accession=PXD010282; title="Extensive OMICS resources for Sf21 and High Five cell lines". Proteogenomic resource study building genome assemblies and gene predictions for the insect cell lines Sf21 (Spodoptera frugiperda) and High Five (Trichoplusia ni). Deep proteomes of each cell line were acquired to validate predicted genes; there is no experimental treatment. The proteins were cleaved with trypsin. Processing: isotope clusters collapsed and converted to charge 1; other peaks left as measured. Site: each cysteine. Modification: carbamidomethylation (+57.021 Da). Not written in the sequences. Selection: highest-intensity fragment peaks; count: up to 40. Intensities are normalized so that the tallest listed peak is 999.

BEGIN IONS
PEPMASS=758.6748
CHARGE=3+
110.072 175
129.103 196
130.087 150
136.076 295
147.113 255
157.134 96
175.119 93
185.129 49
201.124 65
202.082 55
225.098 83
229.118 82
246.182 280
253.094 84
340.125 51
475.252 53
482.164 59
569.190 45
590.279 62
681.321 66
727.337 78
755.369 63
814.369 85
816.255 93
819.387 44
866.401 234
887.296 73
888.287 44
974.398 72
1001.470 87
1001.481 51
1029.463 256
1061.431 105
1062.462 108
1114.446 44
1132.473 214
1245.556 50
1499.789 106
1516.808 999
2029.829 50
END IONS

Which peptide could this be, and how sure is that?
LDISHDGQYIASCSHDNDVK
Confidence: secure
Next best: n/a

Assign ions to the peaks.
136.076: imm. Y
246.182: y2
1029.463: b9
147.113: y1
866.401: b8
1132.473: y10
129.103: y1-18
110.072: imm. H
130.087: y1-17
1061.431: y9
157.134: internal-IA-28
1001.470: a9
814.369: y7
253.094: internal-HD
225.098: internal-SH
229.118: b2
727.337: y6
974.398: y8
681.321: b6
201.124: a2
590.279: y5
482.164: internal-HDND
475.252: y4
340.125: internal-SHD
1245.556: y11
185.129: internal-IA

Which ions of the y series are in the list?
y1, y2, y4, y5, y6, y7, y8, y9, y10 and y11.

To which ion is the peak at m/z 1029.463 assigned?
The peak at m/z 1029.463 is b9: the first 9 residues (LDISHDGQY), charge 1+.